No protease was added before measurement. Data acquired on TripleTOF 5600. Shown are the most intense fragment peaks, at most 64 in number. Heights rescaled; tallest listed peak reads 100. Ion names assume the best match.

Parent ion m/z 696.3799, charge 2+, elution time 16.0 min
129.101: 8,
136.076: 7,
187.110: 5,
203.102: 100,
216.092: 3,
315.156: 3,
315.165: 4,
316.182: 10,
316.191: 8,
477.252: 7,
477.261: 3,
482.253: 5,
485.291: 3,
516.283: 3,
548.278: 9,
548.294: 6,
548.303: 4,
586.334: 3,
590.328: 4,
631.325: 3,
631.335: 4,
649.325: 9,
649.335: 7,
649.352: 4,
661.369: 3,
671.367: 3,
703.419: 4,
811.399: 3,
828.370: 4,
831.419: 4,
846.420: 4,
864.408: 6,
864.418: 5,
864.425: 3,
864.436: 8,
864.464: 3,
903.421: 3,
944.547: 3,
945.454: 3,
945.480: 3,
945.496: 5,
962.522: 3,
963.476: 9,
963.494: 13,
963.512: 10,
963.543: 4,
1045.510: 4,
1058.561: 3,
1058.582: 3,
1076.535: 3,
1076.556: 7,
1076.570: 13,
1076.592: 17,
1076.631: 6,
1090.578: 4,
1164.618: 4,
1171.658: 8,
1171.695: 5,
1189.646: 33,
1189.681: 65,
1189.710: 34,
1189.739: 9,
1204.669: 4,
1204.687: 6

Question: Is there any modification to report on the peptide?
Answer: Negative.

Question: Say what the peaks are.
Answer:
203.102	y2
316.191	y3
477.252	b5
548.278	b6
649.335	b7
864.418	b9
963.494	b10
482.253	b10++
1076.570	b11
1189.646	b12
631.325	b7-H2O
846.420	b9-H2O
945.480	b10-H2O
1058.561	b11-H2O
1171.658	b12-H2O
586.334	b12-H2O++
315.165	internal SQV
136.076	imm Y

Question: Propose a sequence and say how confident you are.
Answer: GGKYAATSQVLLPS, 0.99

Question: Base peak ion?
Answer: m/z 203.102 is identified as y2, representing the last 2 residues (PS), charge 1+.

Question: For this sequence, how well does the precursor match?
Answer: A theoretical m/z of 696.3801 puts the error at -0.3 ppm.

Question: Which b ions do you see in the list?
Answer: b5, b6, b7, b9, b10, b11 and b12.